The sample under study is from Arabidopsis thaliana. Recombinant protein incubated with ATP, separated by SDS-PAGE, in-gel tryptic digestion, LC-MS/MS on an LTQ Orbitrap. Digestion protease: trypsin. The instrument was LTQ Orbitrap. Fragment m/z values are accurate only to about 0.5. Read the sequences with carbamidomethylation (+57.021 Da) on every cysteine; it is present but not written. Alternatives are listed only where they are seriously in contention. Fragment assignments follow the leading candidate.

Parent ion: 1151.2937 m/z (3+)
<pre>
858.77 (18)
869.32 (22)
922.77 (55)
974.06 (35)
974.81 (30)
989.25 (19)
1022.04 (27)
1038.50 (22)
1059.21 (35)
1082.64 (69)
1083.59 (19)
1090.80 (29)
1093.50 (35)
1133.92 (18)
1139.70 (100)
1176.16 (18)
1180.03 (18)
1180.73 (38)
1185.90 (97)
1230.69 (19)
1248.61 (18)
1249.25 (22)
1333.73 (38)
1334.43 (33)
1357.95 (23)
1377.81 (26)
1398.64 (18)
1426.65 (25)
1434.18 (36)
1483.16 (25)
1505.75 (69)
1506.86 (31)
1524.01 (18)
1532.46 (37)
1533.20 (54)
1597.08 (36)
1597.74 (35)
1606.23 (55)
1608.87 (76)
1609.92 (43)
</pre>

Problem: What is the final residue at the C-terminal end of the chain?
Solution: K = lysine.

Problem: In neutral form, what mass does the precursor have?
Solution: In daltons, 3450.859, from (m/z − 1.00728) × 3.

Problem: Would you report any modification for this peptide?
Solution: No reportable modification.

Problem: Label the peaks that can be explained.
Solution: 1082.64: y10 | 1398.64: y14 | 1608.87: y16 | 869.32: y17^2 | 974.06: y19^2 | 1038.50: y20^2 | 1180.03: y22^2 | 1248.61: y23^2 | 1333.73: y25^2 | 1434.18: y27^2 | 1606.23: y31^2 | 1093.50: b11 | 1230.69: b12 | 1377.81: b13 | 1505.75: b14 | 858.77: b16^2 | 1185.90: b23^2 | 1357.95: b27^2 | 1426.65: b28^2 | 1483.16: b29^2 | 989.25: b29^3 | 1532.46: b30^2 | 1022.04: b30^3 | 1597.08: b31^2 | 1090.80: b21-18^2 | 922.77: b17^2 or y26^3 | 1083.59: y10 13C | 1506.86: b14 13C | 1609.92: y16 13C

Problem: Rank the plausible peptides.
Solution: IQASGETVGLHHFKPIKPLGSGDTGSVHLVELK, 99%

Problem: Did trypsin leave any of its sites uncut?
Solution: There are none.

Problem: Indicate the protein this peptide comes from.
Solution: Phototropin-2 (PHOT2, P93025), residues 565 to 597 (shared; other genes: 1).

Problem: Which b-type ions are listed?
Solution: b11, b12, b13, b14, b16, b23, b27, b28, b29, b30 and b31.

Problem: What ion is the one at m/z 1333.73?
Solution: Assignment for m/z 1333.73: y25^2, i.e. the last 25 residues (GLHHFKPIKPLGSGDTGSVHLVELK), charge 2+.